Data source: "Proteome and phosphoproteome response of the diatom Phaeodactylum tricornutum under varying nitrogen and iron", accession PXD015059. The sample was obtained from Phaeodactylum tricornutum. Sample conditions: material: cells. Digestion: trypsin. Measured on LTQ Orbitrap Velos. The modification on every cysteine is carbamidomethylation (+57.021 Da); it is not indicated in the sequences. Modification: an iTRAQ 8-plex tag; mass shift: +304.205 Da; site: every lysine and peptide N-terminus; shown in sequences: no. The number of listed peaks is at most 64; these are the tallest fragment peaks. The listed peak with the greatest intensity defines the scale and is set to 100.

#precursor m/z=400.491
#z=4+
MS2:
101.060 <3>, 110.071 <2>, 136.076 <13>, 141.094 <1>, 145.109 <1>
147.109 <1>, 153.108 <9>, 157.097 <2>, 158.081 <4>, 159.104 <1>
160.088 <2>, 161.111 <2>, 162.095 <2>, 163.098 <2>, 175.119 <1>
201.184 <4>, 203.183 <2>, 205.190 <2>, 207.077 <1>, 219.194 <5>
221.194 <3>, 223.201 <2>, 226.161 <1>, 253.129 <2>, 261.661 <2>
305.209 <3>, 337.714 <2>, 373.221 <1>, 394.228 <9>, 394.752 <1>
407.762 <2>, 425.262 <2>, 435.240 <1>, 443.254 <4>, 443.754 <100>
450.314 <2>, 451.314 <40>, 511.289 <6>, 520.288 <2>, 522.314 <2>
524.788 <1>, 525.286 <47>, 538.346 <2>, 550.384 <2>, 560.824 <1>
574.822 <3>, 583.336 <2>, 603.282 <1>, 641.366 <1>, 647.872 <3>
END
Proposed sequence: NVRPDYVK
Reliability: favoured
Peak labels: 443.75 (b5²⁺) | 525.29 (b6²⁺) | 451.31 (y1) | 136.08 (Imm-Y) | 305.21 (whole tag) | 574.82 (b7²⁺) | 550.38 (y2) | 337.71 (b3²⁺) | 435.24 (b5-NH3²⁺) | 226.16 (y1²⁺)